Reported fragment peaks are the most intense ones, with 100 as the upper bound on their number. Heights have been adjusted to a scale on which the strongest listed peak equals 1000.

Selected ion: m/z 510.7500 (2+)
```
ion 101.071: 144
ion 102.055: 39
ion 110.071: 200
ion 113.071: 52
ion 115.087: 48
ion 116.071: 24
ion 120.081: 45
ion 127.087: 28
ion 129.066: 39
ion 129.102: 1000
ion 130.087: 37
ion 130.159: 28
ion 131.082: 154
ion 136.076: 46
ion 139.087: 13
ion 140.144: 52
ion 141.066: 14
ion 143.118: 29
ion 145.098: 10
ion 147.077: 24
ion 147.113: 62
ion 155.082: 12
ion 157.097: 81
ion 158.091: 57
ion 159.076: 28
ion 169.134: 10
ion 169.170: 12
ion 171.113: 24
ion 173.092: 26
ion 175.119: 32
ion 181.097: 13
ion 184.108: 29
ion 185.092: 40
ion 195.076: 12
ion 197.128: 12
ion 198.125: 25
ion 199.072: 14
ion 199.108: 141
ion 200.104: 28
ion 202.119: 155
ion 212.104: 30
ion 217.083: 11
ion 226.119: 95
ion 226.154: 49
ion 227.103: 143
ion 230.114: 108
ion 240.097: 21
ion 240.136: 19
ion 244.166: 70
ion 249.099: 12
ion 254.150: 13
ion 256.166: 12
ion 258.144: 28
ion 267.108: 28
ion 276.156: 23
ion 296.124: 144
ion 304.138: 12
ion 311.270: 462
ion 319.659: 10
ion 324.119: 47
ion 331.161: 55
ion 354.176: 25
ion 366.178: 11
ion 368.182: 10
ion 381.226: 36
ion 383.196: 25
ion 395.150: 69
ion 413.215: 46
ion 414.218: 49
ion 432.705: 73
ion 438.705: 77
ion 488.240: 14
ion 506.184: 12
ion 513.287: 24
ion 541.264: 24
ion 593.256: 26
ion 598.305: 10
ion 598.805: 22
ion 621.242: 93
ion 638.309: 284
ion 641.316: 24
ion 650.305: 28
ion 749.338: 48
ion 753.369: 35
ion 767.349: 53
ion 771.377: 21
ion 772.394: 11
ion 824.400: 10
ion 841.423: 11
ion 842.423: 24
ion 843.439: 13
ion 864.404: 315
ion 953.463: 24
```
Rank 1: [Carbamidomethyl]-VPEPC[Carbamidomethyl]HPK
Conf.: 0.85
Runners-up: something unlisted [0.15]
Mods: carbamidomethylation on the N-terminus and carbamidomethylation on C5
Elemental formula: C44H69N13O13S
Precursor error: -0.4 ppm
Bonds covered: 6 of 7
Observed mass: 1019.485 Da
Fragment matches:
102.055: imm. E
110.071: imm. H
129.102: a1
130.087: y1-NH3
147.113: y1
157.097: b1
199.108: int(PE-CO)
226.154: a2
227.103: int(PE)
244.166: y2
254.150: b2
319.659: y5++
381.226: y3
383.196: b3
395.150: int(PC[Carbamidomethyl]H)
432.705: y7++
621.242: int(PEPC[Carbamidomethyl]H)
638.309: y5
749.338: y6-H2O
767.349: y6
864.404: y7

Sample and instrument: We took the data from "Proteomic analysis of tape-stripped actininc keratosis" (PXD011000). Sample from Homo sapiens. Conditions of this sample: material: skin stratum corneum (tape strip); clinical group: actinic keratosis lesion. Protease: trypsin. Fragmentation by HCD; spectra measured on Q Exactive.